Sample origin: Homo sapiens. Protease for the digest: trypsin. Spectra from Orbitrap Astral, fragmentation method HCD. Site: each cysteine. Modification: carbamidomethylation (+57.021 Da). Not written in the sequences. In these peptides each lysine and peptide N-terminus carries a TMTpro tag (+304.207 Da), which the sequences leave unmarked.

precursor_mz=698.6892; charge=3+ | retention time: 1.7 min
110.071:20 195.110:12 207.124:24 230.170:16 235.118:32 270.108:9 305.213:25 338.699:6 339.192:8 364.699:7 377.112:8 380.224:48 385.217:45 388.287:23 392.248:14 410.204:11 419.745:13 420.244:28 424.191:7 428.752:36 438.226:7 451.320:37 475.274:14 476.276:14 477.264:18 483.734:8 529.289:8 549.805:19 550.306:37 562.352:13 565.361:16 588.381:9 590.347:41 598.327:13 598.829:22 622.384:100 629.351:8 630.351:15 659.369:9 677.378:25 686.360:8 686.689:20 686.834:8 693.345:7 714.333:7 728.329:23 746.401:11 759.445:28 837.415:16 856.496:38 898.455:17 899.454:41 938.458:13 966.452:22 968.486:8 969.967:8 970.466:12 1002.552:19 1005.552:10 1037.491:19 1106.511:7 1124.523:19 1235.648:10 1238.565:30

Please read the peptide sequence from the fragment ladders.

Converting the precursor at m/z 698.6892 (3+) to neutral mass gives 2093.046 Da.

The y series goes from the C-terminus, and its starting value is water plus a proton (19.018):
y1 451.320: +432.302 = K(+304.21)
y2 565.361: +114.041 = N
y3 622.384: +57.023 = G
y4 759.445: +137.061 = H
y5 856.496: +97.051 = P
Intact peptide (MH+) less the final y ion: 1237.56 = a gap, left open

For the b series, read from the N-terminus and start from a proton (1.007):
b1 420.244: +419.237 = D with the terminal +304.21
b2 477.264: +57.020 = G
b3 590.347: +113.083 = L/I
b4 677.378: +87.031 = S
b5 837.415: +160.037 = C(+57.02)
b6 966.452: +129.037 = E
b7 1037.491: +71.039 = A
b8 1124.523: +87.032 = S
b9 1238.565: +114.042 = N

The spectrum is assigned to DGISCEASNPHGNK, calculated mass 2093.046 Da. The masses do not tell L from I, so that choice is not read from the ladders.

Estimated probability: 99%
Interpreted peaks:
451.32	y1
565.36	y2
622.38	y3
759.45	y4
380.22	y4^2
856.50	y5
428.75	y5^2
529.29	y7^2
420.24	b1
477.26	b2
590.35	b3
677.38	b4
837.42	b5
966.45	b6
1037.49	b7
1124.52	b8
1238.57	b9
659.37	b4-H2O
1106.51	b8-H2O
728.33	b11-NH3^2
392.25	a1
562.35	a3
938.46	a6
207.12	int(PH-CO)
235.12	int(PH)
377.11	int(SCE)
110.07	Imm-H
305.21	tag ion